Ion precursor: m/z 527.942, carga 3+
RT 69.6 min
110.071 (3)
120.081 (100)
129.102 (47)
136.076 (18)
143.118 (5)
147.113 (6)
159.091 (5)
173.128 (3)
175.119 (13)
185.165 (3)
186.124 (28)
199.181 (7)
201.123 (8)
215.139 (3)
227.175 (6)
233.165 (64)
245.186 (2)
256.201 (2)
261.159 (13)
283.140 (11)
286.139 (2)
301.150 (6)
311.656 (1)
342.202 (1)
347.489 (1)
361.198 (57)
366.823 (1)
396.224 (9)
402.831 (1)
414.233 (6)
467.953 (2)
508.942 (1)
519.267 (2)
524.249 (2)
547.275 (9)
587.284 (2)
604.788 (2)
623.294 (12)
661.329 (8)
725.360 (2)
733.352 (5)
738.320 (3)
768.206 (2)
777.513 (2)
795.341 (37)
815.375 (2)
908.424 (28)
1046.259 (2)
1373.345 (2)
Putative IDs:
* FILDGKIGDFDWR, probability 0.99
Molecular formula: C75H108N18O20 | Intensity explained: 73% | Measured neutral mass: 1580.804 Da | Order not fixed by the main ion series: F1-I2, G5-K6, F10-D11
Fragment annotation:
  120.081 imm(F)
  233.165 a2
  361.198 y2
  795.341 y6
  908.424 y7
  186.124 internal GK
  261.159 b2
  175.119 y1
  623.294 y4
  547.275 y9^2+
  661.329 y11^2+
  199.181 internal IL-CO
  301.150 internal DGK
  414.233 b8-NH3^2+
  227.175 internal IL
  159.091 imm(W)
  738.320 y5
  604.788 y10^2+
  286.139 internal LDG
  342.202 internal ILD

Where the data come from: Proteins were proteolysed with trypsin. Measured on Q Exactive HF.